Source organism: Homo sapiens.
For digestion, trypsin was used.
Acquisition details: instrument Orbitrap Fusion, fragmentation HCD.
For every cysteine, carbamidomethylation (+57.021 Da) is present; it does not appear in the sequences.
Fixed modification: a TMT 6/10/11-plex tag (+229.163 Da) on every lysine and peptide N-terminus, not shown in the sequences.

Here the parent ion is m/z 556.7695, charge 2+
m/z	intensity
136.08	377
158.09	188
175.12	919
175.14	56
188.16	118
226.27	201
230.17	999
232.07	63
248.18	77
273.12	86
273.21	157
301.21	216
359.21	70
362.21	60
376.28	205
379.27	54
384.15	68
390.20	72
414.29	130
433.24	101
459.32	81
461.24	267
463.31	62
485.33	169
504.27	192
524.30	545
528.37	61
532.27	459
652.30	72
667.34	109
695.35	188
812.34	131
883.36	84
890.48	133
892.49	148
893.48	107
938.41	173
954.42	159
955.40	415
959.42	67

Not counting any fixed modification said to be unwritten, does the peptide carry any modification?
No, none to report.

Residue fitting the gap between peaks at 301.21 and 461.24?
The match is cysteine (C) with carbamidomethylation: gap 160.03, residue mass 160.03.

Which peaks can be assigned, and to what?
175.12: y1+ | 652.30: y5+ | 812.34: y6+ | 301.21: b1+ | 461.24: b2+ | 532.27: b3+ | 695.35: b4+ | 938.41: b6+ | 158.09: y1-NH3+ | 273.12: y2-NH3+ | 273.21: a1+ | 433.24: a2+ | 504.27: a3+ | 667.34: a4+ | 232.07: internal CA | 136.08: immonium Y | 230.17: whole tag

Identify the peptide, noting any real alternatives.
ACAYQDR
Estimated probability: 0.98

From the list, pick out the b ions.
b1, b2, b3, b4 and b6.

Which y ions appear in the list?
y1, y5 and y6.